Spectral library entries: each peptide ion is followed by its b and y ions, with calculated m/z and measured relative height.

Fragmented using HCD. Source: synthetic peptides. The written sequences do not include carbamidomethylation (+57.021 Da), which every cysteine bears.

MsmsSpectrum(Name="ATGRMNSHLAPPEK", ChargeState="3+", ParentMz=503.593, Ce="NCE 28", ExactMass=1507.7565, ms2={147.113: (39.5, "y1"), 173.092: (4.7, "b2"), 276.155: (4.7, "y2"), 373.208: (14.0, "y3"), 396.224: (9.3, "y7^2"), 428.198: (79.1, "b8^2"), 439.740: (4.7, "y8^2"), 470.261: (69.8, "y4"), 484.740: (51.2, "b9^2"), 520.259: (100.0, "b10^2"), 541.298: (55.8, "y5"), 568.785: (20.9, "b11^2"), 617.311: (7.0, "b12^2"), 631.298: (7.0, "b6"), 654.382: (46.5, "y6"), 668.843: (20.9, "y12^2"), 681.833: (46.5, "b13^2"), 718.330: (20.9, "b7"), 855.389: (16.3, "b8"), 968.473: (9.3, "b9"), 1039.510: (51.2, "b10")})

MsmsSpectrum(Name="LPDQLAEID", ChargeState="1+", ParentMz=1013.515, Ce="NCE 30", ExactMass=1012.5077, ms2={211.144: (9.0, "b2"), 326.171: (14.0, "b3"), 454.230: (100.0, "b4"), 567.314: (32.0, "b5"), 638.351: (32.0, "b6"), 767.393: (73.0, "b7"), 880.477: (19.0, "b8"), 900.431: (5.0, "y8")})

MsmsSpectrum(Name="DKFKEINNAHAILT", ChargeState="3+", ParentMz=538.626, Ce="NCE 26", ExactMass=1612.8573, ms2={120.066: (37.0, "y1"), 233.150: (23.0, "y2"), 244.129: (3.0, "b2"), 391.198: (2.0, "b3"), 599.304: (11.0, "b10^2"), 612.341: (1.0, "y11^2"), 634.823: (62.0, "b11^2"), 685.875: (7.0, "y12^2"), 691.365: (100.0, "b12^2"), 739.410: (5.0, "y7"), 747.907: (55.0, "b13^2")})

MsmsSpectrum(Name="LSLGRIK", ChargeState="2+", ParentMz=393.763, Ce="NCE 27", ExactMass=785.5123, ms2={147.113: (4.0, "y1"), 201.123: (26.0, "b2"), 293.705: (21.0, "y5^2"), 337.221: (32.0, "y6^2"), 416.298: (1.0, "y3"), 473.319: (39.0, "y4"), 527.330: (4.0, "b5"), 586.404: (78.0, "y5"), 640.414: (2.0, "b6"), 673.436: (100.0, "y6")})

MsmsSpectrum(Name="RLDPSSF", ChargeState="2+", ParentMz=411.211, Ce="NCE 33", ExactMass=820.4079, ms2={166.086: (53.0, "y1"), 253.118: (17.0, "y2"), 270.192: (5.0, "b2"), 385.219: (100.0, "b3"), 482.272: (7.0, "b4"), 569.304: (18.0, "b5"), 656.336: (14.0, "b6")})

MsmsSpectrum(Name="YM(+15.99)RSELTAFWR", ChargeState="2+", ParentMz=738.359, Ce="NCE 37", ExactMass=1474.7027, ms2={175.119: (100.0, "y1"), 361.198: (16.7, "y2"), 508.267: (16.7, "y3"), 579.304: (25.0, "y4"), 583.309: (25.0, "y9^2"), 680.352: (41.7, "y5"), 793.436: (50.0, "y6"), 922.478: (41.7, "y7"), 968.451: (8.3, "b8"), 1009.510: (91.7, "y8")})

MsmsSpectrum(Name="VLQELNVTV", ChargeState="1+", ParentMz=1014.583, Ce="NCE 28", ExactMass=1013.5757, ms2={213.160: (9.9, "b2"), 219.134: (2.8, "y2"), 318.202: (2.8, "y3"), 341.218: (35.2, "b3"), 432.245: (1.4, "y4"), 470.261: (69.0, "b4"), 545.329: (4.2, "y5"), 583.345: (42.3, "b5"), 674.372: (2.8, "y6"), 697.388: (60.5, "b6"), 796.456: (100.0, "b7"), 802.430: (4.2, "y7"), 897.504: (28.2, "b8")})

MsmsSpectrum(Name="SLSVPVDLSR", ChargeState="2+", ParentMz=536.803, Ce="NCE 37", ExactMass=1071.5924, ms2={175.119: (25.0, "y1"), 201.123: (38.0, "b2"), 262.151: (9.0, "y2"), 288.155: (17.0, "b3"), 343.695: (15.0, "y6^2"), 375.235: (27.0, "y3"), 490.262: (11.0, "y4"), 589.330: (8.0, "y5"), 686.383: (100.0, "y6"), 785.452: (6.0, "y7"), 872.484: (30.0, "y8")})